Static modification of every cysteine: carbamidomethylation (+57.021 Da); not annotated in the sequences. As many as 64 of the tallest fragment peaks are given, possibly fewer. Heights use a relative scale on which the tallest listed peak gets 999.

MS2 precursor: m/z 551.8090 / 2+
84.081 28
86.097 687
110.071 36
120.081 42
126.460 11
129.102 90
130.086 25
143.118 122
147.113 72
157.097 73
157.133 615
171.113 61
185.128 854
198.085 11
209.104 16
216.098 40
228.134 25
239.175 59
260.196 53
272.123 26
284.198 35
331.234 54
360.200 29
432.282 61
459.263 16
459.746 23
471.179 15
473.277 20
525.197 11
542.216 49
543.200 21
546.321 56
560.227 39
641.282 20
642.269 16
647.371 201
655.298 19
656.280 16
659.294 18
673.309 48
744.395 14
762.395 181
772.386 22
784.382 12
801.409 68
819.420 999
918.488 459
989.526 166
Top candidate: LAVGDTNTALK
Posterior probability: 0.99
Modified residues: none
Error: +0.4 ppm
From protein: vesicle-fusing ATPase (SMACR_07470, A0A8S8ZIG2)
Position in protein: 316-326
Species: Sordaria macrospora
Observed mass: 1101.603 Da
Identified fragments:
147.113 → y1 +K
260.196 → y2 +L
331.234 → y3 +A
432.282 → y4 +T
546.321 → y5 +N
647.371 → y6 +T
762.395 → y7 +D
819.420 → y8 +G
918.488 → y9 +V
459.746 → y9²⁺
989.526 → y10 +A
185.128 → b2 +LA
284.198 → b3 +V
772.386 → b8
129.102 → y1-H2O
130.086 → y1-NH3
744.395 → y7-H2O
801.409 → y8-H2O
157.133 → a2
143.118 → int AV-CO
157.097 → int VG
171.113 → int AV
216.098 → int TN
228.134 → int AVG
272.123 → int VGD
84.081 → immonium K-NH3
86.097 → immonium L/I

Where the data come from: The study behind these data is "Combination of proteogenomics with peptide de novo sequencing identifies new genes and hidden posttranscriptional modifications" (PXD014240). The specimen is from Sordaria macrospora. Sample conditions: strain: R19027 (wild type); genotype: wild type; genome: PRJNA391581; material: mycelium; time: 7 days; medium: BMM liquid medium; method: trypsin digestion, pH 8. The protease here was trypsin.